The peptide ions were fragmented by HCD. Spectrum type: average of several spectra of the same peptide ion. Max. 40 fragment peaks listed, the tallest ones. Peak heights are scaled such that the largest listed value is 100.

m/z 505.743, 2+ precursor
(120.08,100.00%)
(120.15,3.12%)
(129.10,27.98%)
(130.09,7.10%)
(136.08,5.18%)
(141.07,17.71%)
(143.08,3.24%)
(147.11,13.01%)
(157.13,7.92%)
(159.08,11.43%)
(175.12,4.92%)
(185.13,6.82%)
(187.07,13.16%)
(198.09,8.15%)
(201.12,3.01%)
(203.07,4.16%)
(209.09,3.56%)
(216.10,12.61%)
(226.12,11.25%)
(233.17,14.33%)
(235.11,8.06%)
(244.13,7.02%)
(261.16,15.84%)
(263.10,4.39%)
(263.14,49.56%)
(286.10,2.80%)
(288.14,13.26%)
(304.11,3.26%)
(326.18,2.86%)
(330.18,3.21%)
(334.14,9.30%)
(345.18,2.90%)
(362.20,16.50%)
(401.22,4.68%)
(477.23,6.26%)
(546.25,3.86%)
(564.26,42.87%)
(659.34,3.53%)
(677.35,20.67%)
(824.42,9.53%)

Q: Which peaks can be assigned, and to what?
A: 120.08 (F immonium) | 129.10 (y1-H2O) | 130.09 (y1-NH3) | 147.11 (y1) | 159.08 (a2) | 187.07 (b2) | 198.09 (int. TN-H2O) | 201.12 (int. LS) | 203.07 (int. SD) | 216.10 (int. TN) | 235.11 (int. DF-CO) | 244.13 (y2-NH3) | 261.16 (y2) | 263.10 (int. DF) | 286.10 (int. SDT-H2O) | 304.11 (int. SDT) | 334.14 (b3) | 345.18 (y3-NH3) | 362.20 (y3) | 477.23 (y4) | 546.25 (y5-H2O) | 564.26 (y5) | 659.34 (y6-H2O) | 677.35 (y6) | 824.42 (y7)

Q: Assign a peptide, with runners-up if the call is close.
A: ADFLSDTNK [confident]

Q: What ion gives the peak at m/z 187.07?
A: The ion at m/z 187.07 is b2, corresponding to the first 2 residues (AD), charge 1+.

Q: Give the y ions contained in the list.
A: y1, y2, y3, y4, y5, y6 and y7.

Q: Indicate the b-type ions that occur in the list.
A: b2 and b3.

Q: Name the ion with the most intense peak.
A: m/z 120.08: F immonium, the immonium ion of phenylalanine.